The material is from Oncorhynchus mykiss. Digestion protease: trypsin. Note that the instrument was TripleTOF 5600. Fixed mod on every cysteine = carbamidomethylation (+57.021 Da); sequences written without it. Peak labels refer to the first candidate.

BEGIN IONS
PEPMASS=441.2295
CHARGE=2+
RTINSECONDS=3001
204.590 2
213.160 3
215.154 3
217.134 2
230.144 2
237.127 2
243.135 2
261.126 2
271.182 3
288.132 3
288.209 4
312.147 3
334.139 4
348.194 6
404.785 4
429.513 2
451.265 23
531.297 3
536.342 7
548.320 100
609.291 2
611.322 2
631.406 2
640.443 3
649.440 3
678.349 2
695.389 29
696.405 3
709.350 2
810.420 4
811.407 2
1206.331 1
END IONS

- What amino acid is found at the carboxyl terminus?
  Arginine, written R.

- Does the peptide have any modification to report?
  No reportable modification.

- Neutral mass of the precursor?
  In daltons, 880.444, from (m/z − 1.00728) × 2.

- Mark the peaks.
  451.265 [y3] | 548.320 [y4] | 695.389 [y5] | 348.194 [y5²⁺] | 810.420 [y6] | 334.139 [b3] | 531.297 [y4-NH3] | 678.349 [y5-NH3]

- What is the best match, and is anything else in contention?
  ADFPYIR
Probability: 99%